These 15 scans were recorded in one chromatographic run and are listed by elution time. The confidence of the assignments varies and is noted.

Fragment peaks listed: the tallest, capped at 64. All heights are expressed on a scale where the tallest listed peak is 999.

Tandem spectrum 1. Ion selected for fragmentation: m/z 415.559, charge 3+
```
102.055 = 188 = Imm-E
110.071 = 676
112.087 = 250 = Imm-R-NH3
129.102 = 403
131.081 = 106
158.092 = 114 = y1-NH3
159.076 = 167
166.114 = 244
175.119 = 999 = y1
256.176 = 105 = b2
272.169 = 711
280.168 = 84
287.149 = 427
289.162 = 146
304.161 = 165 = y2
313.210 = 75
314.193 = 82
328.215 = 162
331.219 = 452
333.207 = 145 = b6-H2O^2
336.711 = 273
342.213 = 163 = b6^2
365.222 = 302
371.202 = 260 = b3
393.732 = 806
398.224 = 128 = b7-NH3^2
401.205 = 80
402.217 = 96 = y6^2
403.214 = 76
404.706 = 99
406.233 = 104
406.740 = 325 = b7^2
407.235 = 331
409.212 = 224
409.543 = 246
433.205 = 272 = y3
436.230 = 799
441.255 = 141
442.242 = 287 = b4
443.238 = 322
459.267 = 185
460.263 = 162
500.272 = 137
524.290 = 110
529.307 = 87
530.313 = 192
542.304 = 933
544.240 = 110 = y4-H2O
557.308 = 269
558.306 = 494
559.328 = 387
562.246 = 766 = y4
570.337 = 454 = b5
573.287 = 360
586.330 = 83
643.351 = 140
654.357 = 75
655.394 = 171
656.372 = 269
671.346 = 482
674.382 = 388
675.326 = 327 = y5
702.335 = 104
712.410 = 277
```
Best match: VRDAKLEEER 50%; or VRDAKIEEER 50%
Probable co-eluting peptide: TGIVERR (2+, m/z 415.75): b2 159.076, y2 331.219, y3 460.263, b5 500.272, y4 559.328, b6 656.372

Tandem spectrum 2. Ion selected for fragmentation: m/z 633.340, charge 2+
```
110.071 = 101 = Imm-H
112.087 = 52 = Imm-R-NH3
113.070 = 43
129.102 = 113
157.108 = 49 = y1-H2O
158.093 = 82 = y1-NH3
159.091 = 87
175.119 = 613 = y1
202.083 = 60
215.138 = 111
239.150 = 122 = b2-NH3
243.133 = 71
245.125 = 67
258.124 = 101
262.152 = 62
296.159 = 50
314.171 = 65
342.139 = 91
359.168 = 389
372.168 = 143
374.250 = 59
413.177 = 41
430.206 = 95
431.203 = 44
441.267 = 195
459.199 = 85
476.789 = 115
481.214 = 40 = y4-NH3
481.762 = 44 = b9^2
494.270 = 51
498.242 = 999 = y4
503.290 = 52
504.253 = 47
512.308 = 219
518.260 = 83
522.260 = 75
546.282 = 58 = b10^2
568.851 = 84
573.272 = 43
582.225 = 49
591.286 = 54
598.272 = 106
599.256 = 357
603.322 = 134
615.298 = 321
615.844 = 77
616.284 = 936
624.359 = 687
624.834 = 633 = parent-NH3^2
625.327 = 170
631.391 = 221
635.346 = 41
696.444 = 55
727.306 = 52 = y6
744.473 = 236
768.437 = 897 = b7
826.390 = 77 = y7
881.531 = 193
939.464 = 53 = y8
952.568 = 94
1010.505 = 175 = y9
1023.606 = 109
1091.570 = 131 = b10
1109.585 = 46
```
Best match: VRALVNDHGER 99%

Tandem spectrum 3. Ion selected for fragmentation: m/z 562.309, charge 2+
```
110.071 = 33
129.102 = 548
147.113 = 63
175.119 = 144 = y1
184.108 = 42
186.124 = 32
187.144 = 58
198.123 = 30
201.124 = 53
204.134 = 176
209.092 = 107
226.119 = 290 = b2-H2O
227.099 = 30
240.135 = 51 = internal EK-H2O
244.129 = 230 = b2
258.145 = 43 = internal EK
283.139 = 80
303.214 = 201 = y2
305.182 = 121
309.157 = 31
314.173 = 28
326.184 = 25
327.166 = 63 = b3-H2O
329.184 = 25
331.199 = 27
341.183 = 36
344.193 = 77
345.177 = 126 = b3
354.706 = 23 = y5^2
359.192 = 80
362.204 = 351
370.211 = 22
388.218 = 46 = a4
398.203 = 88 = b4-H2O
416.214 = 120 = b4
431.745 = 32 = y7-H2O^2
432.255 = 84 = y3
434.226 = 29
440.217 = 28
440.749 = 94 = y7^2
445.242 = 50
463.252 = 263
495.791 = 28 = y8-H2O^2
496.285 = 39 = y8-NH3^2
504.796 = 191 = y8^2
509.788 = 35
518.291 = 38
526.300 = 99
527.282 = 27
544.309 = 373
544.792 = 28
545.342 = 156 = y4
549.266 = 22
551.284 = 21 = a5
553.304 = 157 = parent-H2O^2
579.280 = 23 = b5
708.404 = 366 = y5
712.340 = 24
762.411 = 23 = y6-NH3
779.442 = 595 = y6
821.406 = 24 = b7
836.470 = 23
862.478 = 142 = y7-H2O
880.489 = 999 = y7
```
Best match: DKTAYLEKR 99%

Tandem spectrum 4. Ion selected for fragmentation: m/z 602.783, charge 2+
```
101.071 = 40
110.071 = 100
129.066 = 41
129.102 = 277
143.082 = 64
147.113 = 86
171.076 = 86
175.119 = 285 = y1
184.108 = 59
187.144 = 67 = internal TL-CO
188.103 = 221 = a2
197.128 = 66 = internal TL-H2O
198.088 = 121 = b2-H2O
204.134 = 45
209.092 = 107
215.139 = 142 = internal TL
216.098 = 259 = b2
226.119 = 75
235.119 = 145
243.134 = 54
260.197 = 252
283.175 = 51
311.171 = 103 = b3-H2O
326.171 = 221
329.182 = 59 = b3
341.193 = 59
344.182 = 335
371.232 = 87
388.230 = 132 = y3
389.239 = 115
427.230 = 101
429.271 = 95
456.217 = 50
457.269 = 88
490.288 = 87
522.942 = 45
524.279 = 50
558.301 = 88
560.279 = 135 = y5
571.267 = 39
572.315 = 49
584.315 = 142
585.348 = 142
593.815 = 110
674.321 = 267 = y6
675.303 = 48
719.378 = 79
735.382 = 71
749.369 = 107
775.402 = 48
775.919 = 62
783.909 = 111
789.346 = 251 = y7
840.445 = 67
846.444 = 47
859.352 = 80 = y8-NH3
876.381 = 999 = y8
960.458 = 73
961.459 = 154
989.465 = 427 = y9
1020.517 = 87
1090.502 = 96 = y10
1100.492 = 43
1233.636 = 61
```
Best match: NTLSDNGDVNR 99%
Probable co-eluting peptide: NKPHVNVGTIGHVDHGK (3+, m/z 603.66): y1 147.113, y2 204.134, y3 341.193, y4 456.217, y7 749.369, y10 1020.517, y12 1233.636

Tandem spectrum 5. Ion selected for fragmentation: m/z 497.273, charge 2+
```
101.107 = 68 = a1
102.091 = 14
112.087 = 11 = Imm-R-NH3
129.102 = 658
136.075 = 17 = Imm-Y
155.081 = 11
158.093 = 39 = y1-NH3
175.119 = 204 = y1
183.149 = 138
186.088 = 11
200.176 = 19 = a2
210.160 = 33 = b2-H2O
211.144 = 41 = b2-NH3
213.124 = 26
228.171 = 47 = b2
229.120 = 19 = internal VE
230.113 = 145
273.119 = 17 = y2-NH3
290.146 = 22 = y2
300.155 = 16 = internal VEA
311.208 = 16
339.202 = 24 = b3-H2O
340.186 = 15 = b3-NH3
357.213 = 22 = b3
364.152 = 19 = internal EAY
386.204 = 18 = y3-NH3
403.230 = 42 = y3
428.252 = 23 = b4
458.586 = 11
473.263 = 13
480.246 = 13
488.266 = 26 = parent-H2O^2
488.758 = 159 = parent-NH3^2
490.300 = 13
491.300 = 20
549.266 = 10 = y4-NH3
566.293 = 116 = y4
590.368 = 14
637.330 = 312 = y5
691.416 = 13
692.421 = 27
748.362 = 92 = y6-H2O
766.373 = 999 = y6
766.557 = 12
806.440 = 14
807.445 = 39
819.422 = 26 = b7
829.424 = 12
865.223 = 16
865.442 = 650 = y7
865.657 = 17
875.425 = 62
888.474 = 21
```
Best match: KVEAYLDR 99%

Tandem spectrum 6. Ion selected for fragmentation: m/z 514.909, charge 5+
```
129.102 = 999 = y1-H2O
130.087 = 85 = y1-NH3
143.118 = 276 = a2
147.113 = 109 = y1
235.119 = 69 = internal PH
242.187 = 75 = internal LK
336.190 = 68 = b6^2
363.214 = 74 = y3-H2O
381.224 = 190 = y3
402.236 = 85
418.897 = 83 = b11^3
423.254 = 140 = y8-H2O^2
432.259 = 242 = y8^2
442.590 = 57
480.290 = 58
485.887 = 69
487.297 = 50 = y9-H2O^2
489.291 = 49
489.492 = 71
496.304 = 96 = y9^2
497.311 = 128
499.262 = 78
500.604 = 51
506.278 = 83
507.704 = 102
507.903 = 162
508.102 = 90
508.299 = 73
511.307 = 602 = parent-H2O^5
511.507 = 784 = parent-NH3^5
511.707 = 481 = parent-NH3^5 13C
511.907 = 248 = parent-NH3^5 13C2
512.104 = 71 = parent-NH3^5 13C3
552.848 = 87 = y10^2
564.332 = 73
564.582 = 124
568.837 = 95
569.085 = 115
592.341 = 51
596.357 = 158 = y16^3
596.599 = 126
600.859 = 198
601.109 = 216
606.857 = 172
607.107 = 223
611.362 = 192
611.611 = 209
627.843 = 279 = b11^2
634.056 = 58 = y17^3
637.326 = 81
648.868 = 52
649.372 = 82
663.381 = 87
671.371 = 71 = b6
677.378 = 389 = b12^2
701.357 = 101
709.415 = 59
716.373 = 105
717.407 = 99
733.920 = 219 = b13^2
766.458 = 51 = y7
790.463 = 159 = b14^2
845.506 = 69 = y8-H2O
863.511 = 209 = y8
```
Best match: GLKKEDIERGQVIIKPGTVKPHK 90%

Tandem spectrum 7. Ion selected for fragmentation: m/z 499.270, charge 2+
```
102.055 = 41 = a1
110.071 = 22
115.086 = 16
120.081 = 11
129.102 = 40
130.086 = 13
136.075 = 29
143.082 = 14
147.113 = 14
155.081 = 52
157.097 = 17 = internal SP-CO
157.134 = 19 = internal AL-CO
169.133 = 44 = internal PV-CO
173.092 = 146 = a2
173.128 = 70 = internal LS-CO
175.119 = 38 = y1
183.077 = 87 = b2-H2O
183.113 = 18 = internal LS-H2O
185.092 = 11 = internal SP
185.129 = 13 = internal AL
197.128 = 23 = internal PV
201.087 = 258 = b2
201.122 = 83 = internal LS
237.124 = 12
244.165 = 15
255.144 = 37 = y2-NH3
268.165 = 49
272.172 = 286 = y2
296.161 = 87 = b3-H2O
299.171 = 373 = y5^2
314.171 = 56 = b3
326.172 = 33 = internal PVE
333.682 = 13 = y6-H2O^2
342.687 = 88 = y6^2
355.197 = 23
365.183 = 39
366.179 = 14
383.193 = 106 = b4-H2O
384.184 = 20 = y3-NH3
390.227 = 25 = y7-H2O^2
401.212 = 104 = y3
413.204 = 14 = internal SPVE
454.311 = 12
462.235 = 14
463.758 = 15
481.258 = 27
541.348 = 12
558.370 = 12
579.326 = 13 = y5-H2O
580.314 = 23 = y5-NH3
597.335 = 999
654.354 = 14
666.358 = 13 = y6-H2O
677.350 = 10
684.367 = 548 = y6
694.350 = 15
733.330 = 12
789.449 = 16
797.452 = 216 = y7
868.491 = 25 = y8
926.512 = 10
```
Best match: EALSPVEPR 99%

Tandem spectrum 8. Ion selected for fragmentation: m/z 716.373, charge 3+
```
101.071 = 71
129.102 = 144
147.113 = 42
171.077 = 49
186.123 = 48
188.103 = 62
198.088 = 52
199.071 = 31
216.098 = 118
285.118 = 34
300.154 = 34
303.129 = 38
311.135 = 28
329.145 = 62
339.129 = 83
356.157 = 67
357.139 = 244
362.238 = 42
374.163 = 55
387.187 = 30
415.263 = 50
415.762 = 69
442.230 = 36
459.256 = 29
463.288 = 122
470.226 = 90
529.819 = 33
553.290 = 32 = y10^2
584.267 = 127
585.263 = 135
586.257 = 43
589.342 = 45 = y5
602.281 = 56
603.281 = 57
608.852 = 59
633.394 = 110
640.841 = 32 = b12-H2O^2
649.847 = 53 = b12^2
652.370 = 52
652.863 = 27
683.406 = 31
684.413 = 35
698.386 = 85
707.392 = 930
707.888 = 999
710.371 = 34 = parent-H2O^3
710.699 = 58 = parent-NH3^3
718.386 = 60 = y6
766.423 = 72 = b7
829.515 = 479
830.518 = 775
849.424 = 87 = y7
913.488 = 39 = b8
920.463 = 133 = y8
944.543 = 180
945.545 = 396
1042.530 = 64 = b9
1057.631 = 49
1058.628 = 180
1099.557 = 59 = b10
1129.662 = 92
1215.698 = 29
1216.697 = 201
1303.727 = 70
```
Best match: NGERPLVFEGKAMETANKR 90%
Probable co-eluting peptide: QSSALDPVGITSKK (2+, m/z 715.90): y1 147.113, b2 216.098, b3 303.129, y3 362.238, y4 463.288, b6 602.281, y6 633.394, y8 829.515, y9 944.543, y10 1057.631, y12 1215.698

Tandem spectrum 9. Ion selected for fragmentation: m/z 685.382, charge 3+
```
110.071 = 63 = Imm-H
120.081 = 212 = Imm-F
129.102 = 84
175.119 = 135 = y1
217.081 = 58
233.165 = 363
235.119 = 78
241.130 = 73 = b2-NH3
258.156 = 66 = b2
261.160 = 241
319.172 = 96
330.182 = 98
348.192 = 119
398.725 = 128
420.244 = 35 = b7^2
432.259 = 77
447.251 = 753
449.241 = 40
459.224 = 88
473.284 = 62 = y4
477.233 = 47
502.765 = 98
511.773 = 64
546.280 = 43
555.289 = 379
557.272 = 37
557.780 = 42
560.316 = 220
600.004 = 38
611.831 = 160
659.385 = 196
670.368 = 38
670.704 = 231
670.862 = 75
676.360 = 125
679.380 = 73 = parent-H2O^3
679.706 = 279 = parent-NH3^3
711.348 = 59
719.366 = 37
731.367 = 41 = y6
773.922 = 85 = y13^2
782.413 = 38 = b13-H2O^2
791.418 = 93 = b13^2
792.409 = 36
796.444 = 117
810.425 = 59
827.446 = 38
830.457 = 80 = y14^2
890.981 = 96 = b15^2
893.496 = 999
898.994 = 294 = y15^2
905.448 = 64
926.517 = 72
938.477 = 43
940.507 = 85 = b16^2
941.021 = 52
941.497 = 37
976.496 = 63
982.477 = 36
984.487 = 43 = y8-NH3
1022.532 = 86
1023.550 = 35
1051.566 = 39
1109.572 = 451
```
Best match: TRHIFLATLNREEAQVR 99%
Probable co-eluting peptide: FLSEPHVQISGR (2+, m/z 685.37): b2 261.160, y3 319.172, b3 348.192, y4 432.259, b4 477.233, y5 560.316, y6 659.385, b6 711.348, y7 796.444, y8 893.496, b8 938.477, y9 1022.532, y10 1109.572

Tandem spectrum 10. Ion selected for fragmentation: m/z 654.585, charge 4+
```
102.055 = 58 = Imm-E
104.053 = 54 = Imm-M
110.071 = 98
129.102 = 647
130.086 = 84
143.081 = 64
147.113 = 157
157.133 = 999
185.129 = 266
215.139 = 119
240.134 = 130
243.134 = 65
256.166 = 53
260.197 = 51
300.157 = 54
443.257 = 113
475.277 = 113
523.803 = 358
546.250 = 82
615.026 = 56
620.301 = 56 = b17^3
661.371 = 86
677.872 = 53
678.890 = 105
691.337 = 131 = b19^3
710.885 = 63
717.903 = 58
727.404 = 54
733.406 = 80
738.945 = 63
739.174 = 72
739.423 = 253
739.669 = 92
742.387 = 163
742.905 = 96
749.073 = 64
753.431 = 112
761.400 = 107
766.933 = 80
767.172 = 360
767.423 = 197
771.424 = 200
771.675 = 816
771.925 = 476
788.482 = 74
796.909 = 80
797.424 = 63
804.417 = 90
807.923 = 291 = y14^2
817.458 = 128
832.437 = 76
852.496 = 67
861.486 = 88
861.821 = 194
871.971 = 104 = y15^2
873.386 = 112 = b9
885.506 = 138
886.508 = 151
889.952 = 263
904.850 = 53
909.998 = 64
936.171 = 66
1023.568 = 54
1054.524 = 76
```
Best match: ARGEAEGAMKMEIARQEVNANLAR 60%

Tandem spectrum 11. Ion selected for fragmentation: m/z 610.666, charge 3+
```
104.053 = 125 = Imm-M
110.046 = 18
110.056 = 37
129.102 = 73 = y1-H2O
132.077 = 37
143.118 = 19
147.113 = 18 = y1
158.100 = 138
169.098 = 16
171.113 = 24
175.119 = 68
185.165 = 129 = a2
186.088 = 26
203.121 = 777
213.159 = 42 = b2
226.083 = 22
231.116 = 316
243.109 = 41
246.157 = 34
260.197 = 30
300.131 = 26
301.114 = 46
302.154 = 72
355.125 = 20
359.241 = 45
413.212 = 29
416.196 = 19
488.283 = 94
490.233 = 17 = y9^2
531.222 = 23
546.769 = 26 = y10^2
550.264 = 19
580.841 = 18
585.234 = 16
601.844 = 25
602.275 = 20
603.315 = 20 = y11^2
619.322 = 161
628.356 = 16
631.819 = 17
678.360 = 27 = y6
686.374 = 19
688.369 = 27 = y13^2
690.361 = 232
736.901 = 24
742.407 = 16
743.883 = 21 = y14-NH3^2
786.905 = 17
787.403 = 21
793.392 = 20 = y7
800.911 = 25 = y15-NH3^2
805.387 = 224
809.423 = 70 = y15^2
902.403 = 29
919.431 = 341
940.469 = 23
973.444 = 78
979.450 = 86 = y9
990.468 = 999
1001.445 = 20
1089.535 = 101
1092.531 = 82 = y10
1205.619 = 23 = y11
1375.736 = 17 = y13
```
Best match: LVNQGLILGEDGQKMSK 90%
Probable co-eluting peptide: MVANDAMELAR (2+, m/z 610.79): y1 175.119, b2 231.116, y2 246.157, b3 302.154, y3 359.241, b4 416.196, y4 488.283, b5 531.222, y5 619.322, y6 690.361, y7 805.387, y8 919.431, y9 990.468, y10 1089.535

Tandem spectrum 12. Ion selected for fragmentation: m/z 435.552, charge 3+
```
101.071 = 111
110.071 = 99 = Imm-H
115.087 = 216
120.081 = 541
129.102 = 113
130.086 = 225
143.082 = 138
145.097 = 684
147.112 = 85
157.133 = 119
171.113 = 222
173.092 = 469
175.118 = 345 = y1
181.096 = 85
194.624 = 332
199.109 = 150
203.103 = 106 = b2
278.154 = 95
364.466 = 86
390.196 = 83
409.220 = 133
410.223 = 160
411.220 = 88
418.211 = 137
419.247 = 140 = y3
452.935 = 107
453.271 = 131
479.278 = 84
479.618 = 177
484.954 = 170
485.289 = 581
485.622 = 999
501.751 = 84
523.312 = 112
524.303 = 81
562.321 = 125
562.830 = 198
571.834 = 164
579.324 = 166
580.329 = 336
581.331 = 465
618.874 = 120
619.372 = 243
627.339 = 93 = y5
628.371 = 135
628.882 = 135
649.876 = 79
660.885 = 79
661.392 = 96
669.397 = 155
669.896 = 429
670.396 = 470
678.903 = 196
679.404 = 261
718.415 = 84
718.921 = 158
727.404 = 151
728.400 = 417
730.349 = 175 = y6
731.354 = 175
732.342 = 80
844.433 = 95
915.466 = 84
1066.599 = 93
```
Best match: TTTSALCAHLMR 90%

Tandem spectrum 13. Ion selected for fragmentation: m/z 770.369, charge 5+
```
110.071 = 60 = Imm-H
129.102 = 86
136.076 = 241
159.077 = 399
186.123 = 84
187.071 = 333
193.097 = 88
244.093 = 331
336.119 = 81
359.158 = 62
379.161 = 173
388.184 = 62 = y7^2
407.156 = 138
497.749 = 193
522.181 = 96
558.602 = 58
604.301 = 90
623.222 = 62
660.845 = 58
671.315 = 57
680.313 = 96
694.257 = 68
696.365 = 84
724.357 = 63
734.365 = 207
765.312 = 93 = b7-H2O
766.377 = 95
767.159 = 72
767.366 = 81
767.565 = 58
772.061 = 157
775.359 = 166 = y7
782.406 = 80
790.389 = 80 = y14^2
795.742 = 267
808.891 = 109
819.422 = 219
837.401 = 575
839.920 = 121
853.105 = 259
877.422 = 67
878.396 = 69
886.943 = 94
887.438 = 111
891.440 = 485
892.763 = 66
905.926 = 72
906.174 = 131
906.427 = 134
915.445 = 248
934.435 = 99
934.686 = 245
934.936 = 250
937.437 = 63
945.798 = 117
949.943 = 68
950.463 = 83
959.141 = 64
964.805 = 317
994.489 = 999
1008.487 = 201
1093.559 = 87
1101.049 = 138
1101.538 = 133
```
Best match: INDDNPNHHLWNNRGVWWCHVTVHKPDSTAER 60%
Probable co-eluting peptide: DAGYDTAAIGKWGVGGGGQSHVPMTAGPHQR (4+, m/z 770.37): b2 187.071, b3 244.093, b4 407.156, b5 522.181, y9 994.489, y10 1093.559

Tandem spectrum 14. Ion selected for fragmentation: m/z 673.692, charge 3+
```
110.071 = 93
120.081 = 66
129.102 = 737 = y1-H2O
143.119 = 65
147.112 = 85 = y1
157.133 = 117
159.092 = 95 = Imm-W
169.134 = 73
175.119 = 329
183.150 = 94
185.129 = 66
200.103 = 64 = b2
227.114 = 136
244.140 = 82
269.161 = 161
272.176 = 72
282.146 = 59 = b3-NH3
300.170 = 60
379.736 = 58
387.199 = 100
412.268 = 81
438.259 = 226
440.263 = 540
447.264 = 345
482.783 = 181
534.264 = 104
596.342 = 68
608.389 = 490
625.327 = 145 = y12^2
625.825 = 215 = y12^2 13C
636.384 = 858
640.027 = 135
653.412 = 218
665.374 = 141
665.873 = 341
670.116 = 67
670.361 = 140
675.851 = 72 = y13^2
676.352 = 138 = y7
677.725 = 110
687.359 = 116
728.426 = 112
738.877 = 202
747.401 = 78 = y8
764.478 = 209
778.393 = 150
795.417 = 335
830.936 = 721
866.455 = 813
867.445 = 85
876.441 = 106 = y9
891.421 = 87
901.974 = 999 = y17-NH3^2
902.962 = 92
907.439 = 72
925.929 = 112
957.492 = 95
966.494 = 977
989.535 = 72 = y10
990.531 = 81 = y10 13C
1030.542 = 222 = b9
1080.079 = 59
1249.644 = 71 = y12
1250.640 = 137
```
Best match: QAVAWLTPYIEADSKGAAK 90%
Probable co-eluting peptide: SRPVPVKEAAALYRLHELMFPDR (4+, m/z 674.62): y1 175.119, b2 244.140, y3 387.199, b4 440.263, b6 636.384, b7 764.478, y6 778.393, y7 907.439

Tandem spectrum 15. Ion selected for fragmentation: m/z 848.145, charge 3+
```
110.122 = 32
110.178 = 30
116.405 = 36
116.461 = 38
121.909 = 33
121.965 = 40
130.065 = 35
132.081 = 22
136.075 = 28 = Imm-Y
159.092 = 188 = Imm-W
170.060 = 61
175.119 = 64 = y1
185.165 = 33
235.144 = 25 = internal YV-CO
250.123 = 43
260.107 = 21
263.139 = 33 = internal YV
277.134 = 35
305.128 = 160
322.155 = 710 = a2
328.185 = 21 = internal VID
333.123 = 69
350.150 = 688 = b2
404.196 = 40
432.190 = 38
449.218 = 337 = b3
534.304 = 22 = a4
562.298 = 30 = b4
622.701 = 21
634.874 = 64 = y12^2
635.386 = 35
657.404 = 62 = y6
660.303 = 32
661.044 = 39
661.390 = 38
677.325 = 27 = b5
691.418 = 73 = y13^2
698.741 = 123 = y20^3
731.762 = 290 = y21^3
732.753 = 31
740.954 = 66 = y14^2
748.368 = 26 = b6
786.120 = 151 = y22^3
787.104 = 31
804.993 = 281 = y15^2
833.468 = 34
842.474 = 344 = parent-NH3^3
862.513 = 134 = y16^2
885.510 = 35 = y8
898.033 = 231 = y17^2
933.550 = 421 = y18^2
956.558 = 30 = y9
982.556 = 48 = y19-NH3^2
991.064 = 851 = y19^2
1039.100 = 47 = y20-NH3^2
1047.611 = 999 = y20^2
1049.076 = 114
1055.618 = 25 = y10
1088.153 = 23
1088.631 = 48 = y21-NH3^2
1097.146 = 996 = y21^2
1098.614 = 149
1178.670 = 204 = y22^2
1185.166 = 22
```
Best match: WYVIDAADKVLGRVAVEAANILR 99%

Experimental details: The sample comes from Akkermansia muciniphila ATCC BAA-835. Sample details: strain: MucT (ATCC BAA-835); material: cells; medium: basal medium; treatment: vehicle control; time: 12 h. Protein digestion was performed with trypsin. Spectra were acquired by HCD fragmentation; the instrument was Orbitrap Exploris 480.